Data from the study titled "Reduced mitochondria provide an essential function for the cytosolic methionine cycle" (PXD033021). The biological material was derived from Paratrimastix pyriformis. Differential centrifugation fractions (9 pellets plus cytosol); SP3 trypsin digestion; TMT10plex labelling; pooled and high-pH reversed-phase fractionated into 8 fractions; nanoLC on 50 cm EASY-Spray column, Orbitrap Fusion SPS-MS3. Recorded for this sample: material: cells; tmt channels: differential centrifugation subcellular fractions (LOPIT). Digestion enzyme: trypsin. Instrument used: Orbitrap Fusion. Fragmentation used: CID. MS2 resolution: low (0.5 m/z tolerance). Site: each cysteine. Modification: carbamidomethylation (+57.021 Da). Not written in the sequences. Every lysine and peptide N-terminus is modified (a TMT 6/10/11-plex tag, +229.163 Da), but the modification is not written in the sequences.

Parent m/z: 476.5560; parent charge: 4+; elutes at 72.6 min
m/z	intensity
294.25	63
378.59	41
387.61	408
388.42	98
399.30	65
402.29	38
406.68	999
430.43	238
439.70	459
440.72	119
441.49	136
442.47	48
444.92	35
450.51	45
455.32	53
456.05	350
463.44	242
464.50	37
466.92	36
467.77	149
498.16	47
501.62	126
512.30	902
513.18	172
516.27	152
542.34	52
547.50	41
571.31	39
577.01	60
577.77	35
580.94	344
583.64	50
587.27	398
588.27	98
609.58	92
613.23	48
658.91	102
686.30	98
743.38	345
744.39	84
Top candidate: KPIIIHGVANLNR (prob. 0.99)
Elemental formula: C81[13C]8H153N23[15N]2O20 | Explained intensity: 76% | Bond coverage: 8 of 12 | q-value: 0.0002 | Protein: Exosome complex exonuclease RRP44 (PAPYR_4419, A0ABQ8ULG3) | Residues: 303-315 | Taxon: Paratrimastix pyriformis | Observed mass: 1902.195 Da
Assignments:
406.68,b7+++
512.30,b5++
439.70,y12+++ or b8+++
387.61,b6+++
587.27,y5
456.05,b4++
743.38,y7
580.94,b6++
463.44,b9+++
516.27,y4
501.62,b10+++
658.91,b8++ or y12++
588.27,y5 iso1
686.30,y6
609.58,b7++
744.39,y7 iso1
399.30,b3++
402.29,y3